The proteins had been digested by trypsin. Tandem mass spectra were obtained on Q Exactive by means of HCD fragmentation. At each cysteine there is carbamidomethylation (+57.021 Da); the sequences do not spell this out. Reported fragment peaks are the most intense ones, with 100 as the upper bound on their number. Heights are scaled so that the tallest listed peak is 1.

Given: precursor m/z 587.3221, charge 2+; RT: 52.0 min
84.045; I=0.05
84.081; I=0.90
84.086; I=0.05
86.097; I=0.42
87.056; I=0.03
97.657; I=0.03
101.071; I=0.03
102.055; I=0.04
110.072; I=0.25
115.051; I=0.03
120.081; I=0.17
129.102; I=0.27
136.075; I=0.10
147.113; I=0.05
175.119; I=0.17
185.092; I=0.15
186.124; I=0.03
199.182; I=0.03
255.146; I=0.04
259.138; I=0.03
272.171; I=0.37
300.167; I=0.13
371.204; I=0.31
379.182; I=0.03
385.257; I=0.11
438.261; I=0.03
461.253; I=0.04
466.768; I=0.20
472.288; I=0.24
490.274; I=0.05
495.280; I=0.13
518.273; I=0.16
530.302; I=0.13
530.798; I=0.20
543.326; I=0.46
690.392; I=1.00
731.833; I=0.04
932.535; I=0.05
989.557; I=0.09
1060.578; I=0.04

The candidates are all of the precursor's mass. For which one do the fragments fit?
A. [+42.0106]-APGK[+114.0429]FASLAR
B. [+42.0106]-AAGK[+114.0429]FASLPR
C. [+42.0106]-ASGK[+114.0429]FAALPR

Candidate B. Compare the matched b and y ions: 3 for A, 12 for B and 5 for C.

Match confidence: 99%
Matched peaks: 86.10 is L/I immonium, 120.08 is F immonium, 175.12 is y1, 185.09 is b2, 255.15 is y2-NH3, 272.17 is y2, 300.17 is int GK[+114.0429], 371.20 is int AGK[+114.0429], 385.26 is y3, 461.25 is int K[+114.0429]FA, 466.77 is y7^2, 472.29 is y4, 495.28 is y8^2, 518.27 is int AGK[+114.0429]F, 530.80 is y9^2, 543.33 is y5, 690.39 is y6, 932.54 is y7, 989.56 is y8